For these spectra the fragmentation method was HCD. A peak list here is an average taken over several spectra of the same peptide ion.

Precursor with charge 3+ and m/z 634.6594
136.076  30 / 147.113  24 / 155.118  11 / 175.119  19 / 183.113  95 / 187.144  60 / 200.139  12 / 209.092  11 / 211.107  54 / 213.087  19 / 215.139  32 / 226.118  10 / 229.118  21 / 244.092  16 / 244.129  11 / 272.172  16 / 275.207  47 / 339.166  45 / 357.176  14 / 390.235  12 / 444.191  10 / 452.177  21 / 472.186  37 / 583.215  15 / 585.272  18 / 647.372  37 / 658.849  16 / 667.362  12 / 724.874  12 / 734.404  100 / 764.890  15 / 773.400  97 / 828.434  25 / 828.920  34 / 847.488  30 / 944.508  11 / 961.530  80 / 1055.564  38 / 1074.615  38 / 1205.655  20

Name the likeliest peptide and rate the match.
EVQPDQMINISGSLDKK, 99%

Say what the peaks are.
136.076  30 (?) / 147.113  24 (y1+) / 155.118  11 (?) / 175.119  19 (?) / 183.113  95 (?) / 187.144  60 (?) / 200.139  12 (?) / 209.092  11 (?) / 211.107  54 (b2-H2O+) / 213.087  19 (int(PD)) / 215.139  32 (?) / 226.118  10 (int(QP)) / 229.118  21 (b2+) / 244.092  16 (int(DQ)) / 244.129  11 (int(DK)) / 272.172  16 (?) / 275.207  47 (y2+) / 339.166  45 (b3-H2O+) / 357.176  14 (b3+) / 390.235  12 (y3+) / 444.191  10 (?) / 452.177  21 (?) / 472.186  37 (int(PDQM)) / 583.215  15 (?) / 585.272  18 (int(PDQMI)) / 647.372  37 (y6+) / 658.849  16 (y12-NH3++) / 667.362  12 (y12++) / 724.874  12 (y13++) / 734.404  100 (y7+) / 764.890  15 (y14-NH3++) / 773.400  97 (y14++) / 828.434  25 (?) / 828.920  34 (y15-NH3++) / 847.488  30 (y8+) / 944.508  11 (y9-NH3+) / 961.530  80 (y9+) / 1055.564  38 (?) / 1074.615  38 (y10+) / 1205.655  20 (y11+)